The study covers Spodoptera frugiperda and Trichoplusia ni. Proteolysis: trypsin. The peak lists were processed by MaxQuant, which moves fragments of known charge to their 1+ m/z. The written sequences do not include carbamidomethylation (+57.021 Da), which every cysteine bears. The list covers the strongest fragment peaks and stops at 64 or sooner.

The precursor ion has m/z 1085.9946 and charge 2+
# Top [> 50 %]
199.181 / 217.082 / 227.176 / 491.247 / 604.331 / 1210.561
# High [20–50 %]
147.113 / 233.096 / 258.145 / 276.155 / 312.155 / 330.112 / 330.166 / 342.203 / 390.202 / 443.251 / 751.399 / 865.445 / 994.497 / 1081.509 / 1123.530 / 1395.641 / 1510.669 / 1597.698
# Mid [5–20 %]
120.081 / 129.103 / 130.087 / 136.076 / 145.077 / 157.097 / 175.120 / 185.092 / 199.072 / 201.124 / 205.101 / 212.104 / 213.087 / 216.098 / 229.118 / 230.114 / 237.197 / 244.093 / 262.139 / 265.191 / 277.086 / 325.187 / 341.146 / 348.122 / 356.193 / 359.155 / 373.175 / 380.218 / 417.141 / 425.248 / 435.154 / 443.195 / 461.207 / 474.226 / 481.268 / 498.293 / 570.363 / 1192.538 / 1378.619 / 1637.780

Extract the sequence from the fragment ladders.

The precursor has m/z 1085.9946 and charge 2+, which gives a neutral mass of 2169.975 Da.

y series (read from the C-terminus; start 19.018, water plus a proton):
y1 147.113: +128.095 = K
y2 276.155: +129.042 = E
y3 390.202: +114.047 = N
y4 491.247: +101.045 = T
y5 604.331: +113.084 = L/I
y6 751.399: +147.068 = F
y7 865.445: +114.046 = N
y9 1123.530: +258.085 = tentatively E + E
y10 1210.561: +87.031 = S
y12 1395.641: +185.080 = tentatively A + N, or G + Q, order unknown
y13 1510.669: +115.028 = D
y14 1597.698: +87.029 = S
Step from the final y ion to the whole peptide (MH+): 573.28 = residues left unassigned

In the b series, reading runs from the N-terminus and begins at a proton (1.007):
b2 227.176: +226.169 = tentatively L/I + L/I
b3 342.203: +115.027 = D
b4 443.251: +101.048 = T

b 443.251 plus y 1597.698 differs from the neutral mass plus two protons by 131.04 = M

So far the sequence reads <gap 226.169>DTMSD<gap 185.080>S<gap 258.085>NFLTNEK, with masses in place of the unread parts. Read L as L or I.

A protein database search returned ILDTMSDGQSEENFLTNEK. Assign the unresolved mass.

- IL: calculated 226.168, observed 226.169
- GQ: calculated 185.080, observed 185.080
- EE: calculated 258.085, observed 258.085
Calculated mass 2169.974 Da; observed 2169.975 Da.

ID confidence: 99%
Ion assignments: 147.113 -> y(1)+ | 276.155 -> y(2)+ | 390.202 -> y(3)+ | 491.247 -> y(4)+ | 604.331 -> y(5)+ | 751.399 -> y(6)+ | 865.445 -> y(7)+ | 1123.530 -> y(9)+ | 1210.561 -> y(10)+ | 1395.641 -> y(12)+ | 1510.669 -> y(13)+ | 1597.698 -> y(14)+ | 227.176 -> b(2)+ | 342.203 -> b(3)+ | 443.251 -> b(4)+ | 129.103 -> y(1)-H2O+ | 130.087 -> y(1)-NH3+ | 258.145 -> y(2)-H2O+ | 373.175 -> y(3)-NH3+ | 1378.619 -> y(12)-NH3+ | 199.181 -> a(2)+ | 199.072 -> int(DT-H2O) | 201.124 -> int(LD-CO) | 205.101 -> int(TM-CO) | 216.098 -> int(QS) | 217.082 -> int(DT) | 229.118 -> int(LD) | 233.096 -> int(TM) | 244.093 -> int(EN) | 312.155 -> int(LDT-H2O) | 330.112 -> int(DTM-H2O) | 330.166 -> int(LDT) | 348.122 -> int(DTM) | 435.154 -> int(DTMS) | 461.207 -> int(LDTM) | 120.081 -> imm. F